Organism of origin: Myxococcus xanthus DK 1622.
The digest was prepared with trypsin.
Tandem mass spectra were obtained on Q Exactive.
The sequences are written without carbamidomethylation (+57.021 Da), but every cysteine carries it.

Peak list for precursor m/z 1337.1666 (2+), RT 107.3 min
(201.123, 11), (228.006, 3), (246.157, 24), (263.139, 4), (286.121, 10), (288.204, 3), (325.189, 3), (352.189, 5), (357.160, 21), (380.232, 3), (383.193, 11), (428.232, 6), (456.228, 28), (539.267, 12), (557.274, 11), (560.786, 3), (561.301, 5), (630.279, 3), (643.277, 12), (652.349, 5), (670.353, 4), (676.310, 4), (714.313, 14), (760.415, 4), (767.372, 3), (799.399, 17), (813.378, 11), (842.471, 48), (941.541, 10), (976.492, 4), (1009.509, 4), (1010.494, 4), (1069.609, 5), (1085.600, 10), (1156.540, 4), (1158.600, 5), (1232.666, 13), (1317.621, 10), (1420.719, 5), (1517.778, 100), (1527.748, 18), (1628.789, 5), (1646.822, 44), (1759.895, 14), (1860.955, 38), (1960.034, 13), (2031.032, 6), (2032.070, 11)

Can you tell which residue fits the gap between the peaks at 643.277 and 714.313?
Observed difference: 71.036. Matching residue: alanine (A). Residue mass: 71.037.

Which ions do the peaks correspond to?
* 246.157 = y2
* 561.301 = y5
* 842.471 = y8
* 941.541 = y9
* 1069.609 = y10
* 1232.666 = y11
* 1420.719 = y13
* 1517.778 = y14
* 1646.822 = y15
* 1759.895 = y16
* 1860.955 = y17
* 1960.034 = y18
* 2031.032 = y19
* 1158.600 = y22++
* 643.277 = b6
* 714.313 = b7
* 813.378 = b8
* 1156.540 = b11
* 1628.789 = y15-H2O
* 1009.509 = b10-H2O
* 201.123 = a2
* 286.121 = PGM internal
* 325.189 = QVP internal
* 357.160 = PGMA internal
* 456.228 = PGMAV internal
* 557.274 = PGMAVT internal
* 676.310 = PGMYQV internal

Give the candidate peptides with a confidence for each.
DLEPGMAVTIEPGMYQVPAILSDAR
Estimated probability: 99%
Further peaks fit a co-eluting peptide: SITFPLGDISDPLPEDTDIETELR (2+, m/z 1337.16): y2 288.204, y6 760.415, y8 976.492, y11 1317.621, y13 1527.748